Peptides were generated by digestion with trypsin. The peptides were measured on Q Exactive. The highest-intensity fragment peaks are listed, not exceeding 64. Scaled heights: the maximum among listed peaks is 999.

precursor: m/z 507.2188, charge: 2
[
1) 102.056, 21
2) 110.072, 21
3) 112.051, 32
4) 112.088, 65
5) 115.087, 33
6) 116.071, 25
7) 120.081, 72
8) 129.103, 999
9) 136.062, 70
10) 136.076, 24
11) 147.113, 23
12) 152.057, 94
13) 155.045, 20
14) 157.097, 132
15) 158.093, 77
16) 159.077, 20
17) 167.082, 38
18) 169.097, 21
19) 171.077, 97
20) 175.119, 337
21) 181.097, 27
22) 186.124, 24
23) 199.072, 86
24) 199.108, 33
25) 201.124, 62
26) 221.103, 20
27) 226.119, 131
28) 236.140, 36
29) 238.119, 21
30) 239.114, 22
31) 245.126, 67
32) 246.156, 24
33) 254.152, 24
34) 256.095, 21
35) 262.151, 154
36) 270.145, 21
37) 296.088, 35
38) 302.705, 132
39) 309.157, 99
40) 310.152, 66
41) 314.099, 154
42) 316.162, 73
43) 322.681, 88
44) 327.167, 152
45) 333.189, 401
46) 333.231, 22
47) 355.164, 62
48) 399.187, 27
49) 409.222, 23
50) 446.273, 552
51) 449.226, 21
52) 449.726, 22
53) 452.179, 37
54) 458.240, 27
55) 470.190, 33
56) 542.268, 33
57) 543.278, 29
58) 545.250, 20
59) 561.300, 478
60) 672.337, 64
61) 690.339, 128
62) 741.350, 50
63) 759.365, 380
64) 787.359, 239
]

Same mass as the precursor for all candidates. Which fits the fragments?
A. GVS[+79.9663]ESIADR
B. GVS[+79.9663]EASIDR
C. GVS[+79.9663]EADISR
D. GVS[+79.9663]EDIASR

The answer is D.

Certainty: 99%
Fragment assignments:
y1 175.119
y2 262.151
y3 333.189
y4 446.273
y5 561.300
y6 690.339
b2 157.097
y1-NH3 158.093
y2-NH3 245.126
y3-NH3 316.162
y6-H2O 672.337
y7-H3PO4 759.365
b3-H3PO4 226.119
b4-H3PO4 355.164
b5-H3PO4 470.190
a2 129.103
int(AS) 159.077
immonium E 102.056
immonium R-NH3 112.088